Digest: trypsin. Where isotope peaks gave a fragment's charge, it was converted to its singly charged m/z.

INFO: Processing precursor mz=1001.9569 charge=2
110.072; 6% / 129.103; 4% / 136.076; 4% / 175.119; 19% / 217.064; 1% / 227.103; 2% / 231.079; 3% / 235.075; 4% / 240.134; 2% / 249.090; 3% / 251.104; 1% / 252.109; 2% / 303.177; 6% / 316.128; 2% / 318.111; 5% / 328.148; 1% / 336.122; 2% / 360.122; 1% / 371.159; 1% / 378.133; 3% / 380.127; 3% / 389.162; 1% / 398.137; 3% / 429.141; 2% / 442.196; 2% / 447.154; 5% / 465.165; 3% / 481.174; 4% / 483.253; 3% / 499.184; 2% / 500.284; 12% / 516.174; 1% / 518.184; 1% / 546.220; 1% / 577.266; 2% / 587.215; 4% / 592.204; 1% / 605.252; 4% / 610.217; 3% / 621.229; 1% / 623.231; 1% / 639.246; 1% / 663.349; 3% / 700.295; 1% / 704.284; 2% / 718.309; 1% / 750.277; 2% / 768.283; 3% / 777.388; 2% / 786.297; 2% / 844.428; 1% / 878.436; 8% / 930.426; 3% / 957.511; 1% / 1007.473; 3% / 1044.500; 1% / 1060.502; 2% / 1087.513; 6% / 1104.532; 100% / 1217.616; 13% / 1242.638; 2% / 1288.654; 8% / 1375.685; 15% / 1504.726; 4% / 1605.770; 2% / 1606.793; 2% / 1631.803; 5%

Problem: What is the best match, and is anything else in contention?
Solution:
1. YSM[Oxidation]TESAIPETNYPLDR: high

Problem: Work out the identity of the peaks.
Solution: 175.119 (y1); 500.284 (y4); 663.349 (y5); 777.388 (y6); 878.436 (y7); 1007.473 (y8); 1104.532 (y9); 1217.616 (y10); 1288.654 (y11); 1375.685 (y12); 1504.726 (y13); 1605.770 (y14); 251.104 (b2); 398.137 (b3); 499.184 (b4); 786.297 (b7); 483.253 (y4-NH3); 1087.513 (y9-NH3); 380.127 (b3-H2O); 481.174 (b4-H2O); 610.217 (b5-H2O); 768.283 (b7-H2O); 217.064 (int. SM[Oxidation]-H2O); 227.103 (int. PE); 231.079 (int. M[Oxidation]T-H2O); 235.075 (int. SM[Oxidation]); 249.090 (int. M[Oxidation]T); 318.111 (int. SM[Oxidation]T-H2O); 328.148 (int. PET); 336.122 (int. SM[Oxidation]T); 360.122 (int. M[Oxidation]TE-H2O); 378.133 (int. M[Oxidation]TE); 442.196 (int. PETN); 465.165 (int. SM[Oxidation]TE); 605.252 (int. PETNY); 136.076 (imm(Y))

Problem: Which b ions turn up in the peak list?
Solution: b2, b3, b4 and b7.

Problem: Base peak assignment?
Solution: The ion at m/z 1104.532 is y9, corresponding to the last 9 residues (PETNYPLDR), charge 1+.

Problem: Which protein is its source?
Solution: SFRICE_019030 (SFRICE_019030, A0A2H1VR60, Spodoptera frugiperda), residues 1601 to 1617; it is shared, with other genes numbering 2.